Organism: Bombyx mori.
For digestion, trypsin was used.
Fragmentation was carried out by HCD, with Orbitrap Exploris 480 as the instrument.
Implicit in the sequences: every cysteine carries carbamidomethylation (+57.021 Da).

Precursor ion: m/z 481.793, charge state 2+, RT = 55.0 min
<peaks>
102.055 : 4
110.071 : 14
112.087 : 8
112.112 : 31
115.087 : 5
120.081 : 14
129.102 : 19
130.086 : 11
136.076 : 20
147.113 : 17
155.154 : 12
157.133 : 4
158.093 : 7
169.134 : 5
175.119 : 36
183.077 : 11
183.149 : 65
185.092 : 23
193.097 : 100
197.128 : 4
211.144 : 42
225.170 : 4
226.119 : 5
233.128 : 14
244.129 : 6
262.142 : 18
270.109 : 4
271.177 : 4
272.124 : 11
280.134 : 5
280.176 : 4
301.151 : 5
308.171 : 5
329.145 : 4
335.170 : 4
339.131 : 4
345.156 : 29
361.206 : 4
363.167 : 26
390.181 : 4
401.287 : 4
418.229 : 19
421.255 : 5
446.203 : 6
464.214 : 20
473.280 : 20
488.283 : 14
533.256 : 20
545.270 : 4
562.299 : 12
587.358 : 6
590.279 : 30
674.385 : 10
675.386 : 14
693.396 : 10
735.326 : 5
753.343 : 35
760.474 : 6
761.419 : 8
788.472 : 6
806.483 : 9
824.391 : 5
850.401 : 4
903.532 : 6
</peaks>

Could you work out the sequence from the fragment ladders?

With a charge of 2+, the precursor at m/z 481.793 amounts to 961.571 Da as a neutral molecule.

y ions: C-terminus first, starting mass water plus a proton (19.018):
y1 175.119: +156.101 = R
y3 401.287: +226.168 = a gap consistent with L/I + L/I
y5 693.396: +292.109 = a gap (could be E + Y, in either order)
y6 806.483: +113.087 = L/I
What is left from the last y ion to MH+: 156.10 = R

b series, N-terminal end first, starting from the mass of a proton (1.007):
b? 562.299: +561.292 = a gap, left open
b? 675.386: +113.087 = L/I
b? 788.472: +113.086 = L/I
Beyond the last b ion, up to the whole peptide (MH+, less water): 156.10 = R

Reading, N- to C-terminus: RL(292.109 Da)LLR (unresolved stretches are given as masses). Read L as L or I.

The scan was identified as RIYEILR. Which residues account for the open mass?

292.109 Da is YE, whose residues add up to 292.106.
The whole peptide comes to 961.571 Da, against 961.571 measured.

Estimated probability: 0.99
Fragment assignments: 175.119 y1, 473.280 parent-NH3^2, 136.076 immonium Y, 675.386 b5, 562.299 b4, 693.396 y5, 806.483 y6, 112.087 immonium R-NH3, 158.093 y1-NH3, 788.472 b6, 760.474 a6, 545.270 b4-NH3, 102.055 immonium E, 401.287 y3, 271.177 y2-NH3